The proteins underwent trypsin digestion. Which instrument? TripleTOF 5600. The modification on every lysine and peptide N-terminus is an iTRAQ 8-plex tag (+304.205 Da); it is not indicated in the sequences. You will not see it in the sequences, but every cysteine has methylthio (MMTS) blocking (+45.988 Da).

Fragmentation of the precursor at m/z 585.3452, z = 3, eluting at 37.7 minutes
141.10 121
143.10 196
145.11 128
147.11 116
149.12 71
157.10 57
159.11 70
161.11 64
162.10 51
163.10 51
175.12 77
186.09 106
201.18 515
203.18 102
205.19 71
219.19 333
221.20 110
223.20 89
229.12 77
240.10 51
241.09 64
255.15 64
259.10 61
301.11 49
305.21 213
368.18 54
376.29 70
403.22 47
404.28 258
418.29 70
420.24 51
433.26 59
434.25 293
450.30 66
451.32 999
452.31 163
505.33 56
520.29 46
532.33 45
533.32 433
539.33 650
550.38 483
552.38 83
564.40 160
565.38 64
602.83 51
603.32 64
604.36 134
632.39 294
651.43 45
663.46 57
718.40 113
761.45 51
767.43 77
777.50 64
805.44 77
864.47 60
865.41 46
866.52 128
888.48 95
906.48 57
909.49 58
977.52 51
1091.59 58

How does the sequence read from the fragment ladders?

The precursor is at m/z 585.3452, its charge is 3+, and its neutral mass is 1753.014 Da.

Beginning at water plus a proton (19.018), read the y ions from the C-terminus:
y1 451.32: +432.30 = K(+304.21)
y2 550.38: +99.06 = V
y3 663.46: +113.08 = L/I
y4 777.50: +114.04 = N
MH+ minus the last y ion: 976.52 = a gap of unknown composition

b ions read from the N-terminal end; the starting point is a proton (1.007):
b1 434.25: +433.24 = E with the terminal +304.21
b2 533.32: +99.07 = V
b3 604.36: +71.04 = A
b4 718.40: +114.04 = N
b5 805.44: +87.04 = S
b6 906.48: +101.04 = T
b7 977.52: +71.04 = A

The spectrum is assigned to EVANSTANLVK, calculated mass 1753.020 Da. The masses do not tell L from I, so that choice is not read from the ladders.

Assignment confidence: very strong
Assignments: 305.21 -> intact tag; 434.25 -> b1; 451.32 -> y1; 505.33 -> a2; 533.32 -> b2; 550.38 -> y2; 604.36 -> b3; 663.46 -> y3; 718.40 -> b4; 777.50 -> y4; 805.44 -> b5; 888.48 -> b6-H2O; 906.48 -> b6; 977.52 -> b7